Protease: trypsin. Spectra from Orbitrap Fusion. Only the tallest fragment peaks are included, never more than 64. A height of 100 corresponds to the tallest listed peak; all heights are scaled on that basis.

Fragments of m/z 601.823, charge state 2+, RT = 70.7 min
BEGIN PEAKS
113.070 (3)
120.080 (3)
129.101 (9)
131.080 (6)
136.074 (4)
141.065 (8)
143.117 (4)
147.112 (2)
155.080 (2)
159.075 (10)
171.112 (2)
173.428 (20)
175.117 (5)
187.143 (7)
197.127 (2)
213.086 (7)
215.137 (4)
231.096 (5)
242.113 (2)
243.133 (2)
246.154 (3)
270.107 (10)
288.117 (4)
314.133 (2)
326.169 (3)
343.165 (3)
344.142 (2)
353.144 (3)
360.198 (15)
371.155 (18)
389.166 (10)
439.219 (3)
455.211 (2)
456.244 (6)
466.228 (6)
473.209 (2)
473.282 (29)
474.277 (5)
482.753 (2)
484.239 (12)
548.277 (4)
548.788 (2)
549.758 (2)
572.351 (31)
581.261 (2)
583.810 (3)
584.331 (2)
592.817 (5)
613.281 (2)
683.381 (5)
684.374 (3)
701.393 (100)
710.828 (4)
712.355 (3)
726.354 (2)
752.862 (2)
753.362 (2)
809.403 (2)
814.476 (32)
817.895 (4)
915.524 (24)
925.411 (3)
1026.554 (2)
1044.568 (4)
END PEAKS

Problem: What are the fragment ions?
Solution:
y1 +R	175.117
y2 +A	246.154
y3 +N	360.198
y4 +I	473.282
y5 +V	572.351
y6 +E	701.393
y7 +I	814.476
y8 +T	915.524
y9 +E	1044.568
b2 +GT	159.075
b3 +E	288.117
b4 +T	389.166
y6-H2O	683.381
y9-H2O	1026.554
b2-H2O	141.065
b3-H2O	270.107
b4-H2O	371.155
b5-H2O	484.239
b6-H2O	613.281
b7-H2O	712.355
a2	131.080
prec-H2O++	592.817
internal TI-CO	187.143
internal TI-H2O	197.127
internal TE-H2O	213.086
internal TI	215.137
internal TE	231.096
internal IE	243.133
internal EVIN	456.244

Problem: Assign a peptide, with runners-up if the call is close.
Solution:
  GTETIEVINAR (firm, 99%)